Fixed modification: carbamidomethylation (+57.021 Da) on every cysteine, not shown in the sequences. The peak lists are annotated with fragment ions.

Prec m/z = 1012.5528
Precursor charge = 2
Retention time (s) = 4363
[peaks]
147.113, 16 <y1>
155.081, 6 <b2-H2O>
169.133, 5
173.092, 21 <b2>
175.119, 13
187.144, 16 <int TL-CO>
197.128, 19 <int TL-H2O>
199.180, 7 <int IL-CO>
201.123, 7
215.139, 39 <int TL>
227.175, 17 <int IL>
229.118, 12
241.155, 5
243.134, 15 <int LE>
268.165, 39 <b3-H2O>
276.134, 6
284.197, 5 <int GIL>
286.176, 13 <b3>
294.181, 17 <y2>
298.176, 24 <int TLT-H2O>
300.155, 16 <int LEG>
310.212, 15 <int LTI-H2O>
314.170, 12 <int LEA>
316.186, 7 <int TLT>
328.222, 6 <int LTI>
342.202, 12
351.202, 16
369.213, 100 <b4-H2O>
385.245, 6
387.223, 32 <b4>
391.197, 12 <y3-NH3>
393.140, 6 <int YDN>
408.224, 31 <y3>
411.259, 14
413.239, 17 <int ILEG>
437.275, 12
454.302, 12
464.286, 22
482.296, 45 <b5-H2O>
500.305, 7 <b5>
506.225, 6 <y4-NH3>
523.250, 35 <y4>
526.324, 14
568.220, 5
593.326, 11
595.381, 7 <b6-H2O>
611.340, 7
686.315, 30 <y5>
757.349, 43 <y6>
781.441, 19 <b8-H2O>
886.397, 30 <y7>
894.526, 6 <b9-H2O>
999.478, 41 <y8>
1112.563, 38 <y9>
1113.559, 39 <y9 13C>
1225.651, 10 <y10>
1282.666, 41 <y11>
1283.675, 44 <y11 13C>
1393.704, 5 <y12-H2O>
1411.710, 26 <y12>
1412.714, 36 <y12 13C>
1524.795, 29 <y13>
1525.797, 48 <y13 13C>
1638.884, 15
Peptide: ATLTILEGILLEAYDNFK - near certain
Modified residues: none
Formula: C94H150N20O29
Calculated monoisotopic mass: 2023.0878 Da
Bond coverage: 16 of 17
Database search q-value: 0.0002
Taxon: Acetivibrio thermocellus
Observed mass: 2023.091 Da

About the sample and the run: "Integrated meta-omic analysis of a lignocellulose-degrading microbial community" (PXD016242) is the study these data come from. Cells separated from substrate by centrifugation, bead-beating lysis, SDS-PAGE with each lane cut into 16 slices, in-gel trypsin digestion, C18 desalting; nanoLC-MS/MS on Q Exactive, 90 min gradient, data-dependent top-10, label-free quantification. Sample conditions: organism: SEM1b microbial consortium (Ruminiclostridium thermocellum, Coprothermobacter proteolyticus, Methanothermobacter thermautotrophicus and others); material: cells from culture; medium: spruce cellulose medium; time: 18 h. Enzymatic digestion was performed using trypsin. Which instrument and fragmentation? Q Exactive and HCD.